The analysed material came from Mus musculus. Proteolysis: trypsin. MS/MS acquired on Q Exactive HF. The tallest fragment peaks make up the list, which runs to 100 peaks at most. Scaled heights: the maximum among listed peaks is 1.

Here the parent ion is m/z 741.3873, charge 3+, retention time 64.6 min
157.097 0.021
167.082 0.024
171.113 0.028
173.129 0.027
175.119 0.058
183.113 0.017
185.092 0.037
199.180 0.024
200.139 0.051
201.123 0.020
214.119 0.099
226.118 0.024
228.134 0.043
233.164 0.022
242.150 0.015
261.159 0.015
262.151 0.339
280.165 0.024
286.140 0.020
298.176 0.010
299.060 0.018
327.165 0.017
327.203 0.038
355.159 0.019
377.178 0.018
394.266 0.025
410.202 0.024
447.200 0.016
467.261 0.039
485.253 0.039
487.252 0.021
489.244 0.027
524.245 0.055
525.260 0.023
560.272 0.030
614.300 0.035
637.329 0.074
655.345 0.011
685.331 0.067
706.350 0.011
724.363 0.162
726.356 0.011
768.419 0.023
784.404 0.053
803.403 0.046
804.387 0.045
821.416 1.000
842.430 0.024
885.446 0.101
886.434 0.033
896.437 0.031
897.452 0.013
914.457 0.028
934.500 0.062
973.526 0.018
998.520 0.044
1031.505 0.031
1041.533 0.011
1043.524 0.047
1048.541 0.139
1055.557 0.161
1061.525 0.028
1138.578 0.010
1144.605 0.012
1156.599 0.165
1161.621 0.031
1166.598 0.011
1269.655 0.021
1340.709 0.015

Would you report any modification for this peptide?
Negative.

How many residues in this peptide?
Length: 21 residues.

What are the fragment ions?
157.097 is internal PS-CO | 167.082 is internal PS-H2O | 171.113 is b2 | 173.129 is internal SL-CO | 175.119 is y1 | 183.113 is internal SL-H2O | 185.092 is internal PS | 200.139 is internal LN-CO | 201.123 is internal SL | 228.134 is internal LN | 233.164 is internal FL-CO | 242.150 is internal LQ | 261.159 is internal FL | 262.151 is y2 | 280.165 is internal LPS-H2O | 286.140 is b3 | 298.176 is internal LPS | 377.178 is y3 | 524.245 is y4 | 560.272 is internal PSLFD | 637.329 is y5 | 706.350 is y6-H2O | 724.363 is y6 | 803.403 is y7-H2O | 804.387 is y7-NH3 | 821.416 is y7 | 914.457 is b10 | 934.500 is y8 | 1043.524 is b11-H2O | 1048.541 is y9 | 1061.525 is b11 | 1144.605 is y10-NH3 | 1156.599 is b12-H2O | 1161.621 is y10

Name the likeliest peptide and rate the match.
GLDGSLQTAAFLNLPSLFDSR
Probability correct: 0.99

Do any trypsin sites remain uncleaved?
It has none.